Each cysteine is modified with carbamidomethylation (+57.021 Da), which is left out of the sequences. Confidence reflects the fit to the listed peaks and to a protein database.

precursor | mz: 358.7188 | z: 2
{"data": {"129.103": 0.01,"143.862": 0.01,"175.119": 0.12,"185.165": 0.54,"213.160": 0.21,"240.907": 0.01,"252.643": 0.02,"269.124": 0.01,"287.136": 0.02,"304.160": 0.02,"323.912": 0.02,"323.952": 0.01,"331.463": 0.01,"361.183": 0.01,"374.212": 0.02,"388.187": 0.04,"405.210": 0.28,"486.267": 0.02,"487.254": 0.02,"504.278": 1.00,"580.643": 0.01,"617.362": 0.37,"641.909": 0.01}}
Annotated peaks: 504.278 y5, 252.643 y5++, 617.362 y6, 213.160 b2, 129.103 y1-H2O, 486.267 y5-H2O, 487.254 y5-NH3, 185.165 a2
Rank 1: VITAGQK
Confidence: likely, 80%

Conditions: Source species: Mus musculus. The sample: material: visceral (epididymal) adipose tissue explant secretome; treatment: exercise training; health: obese; medium: EX-CELL 325 PF CHO serum-free medium. Proteins were cut into peptides with trypsin.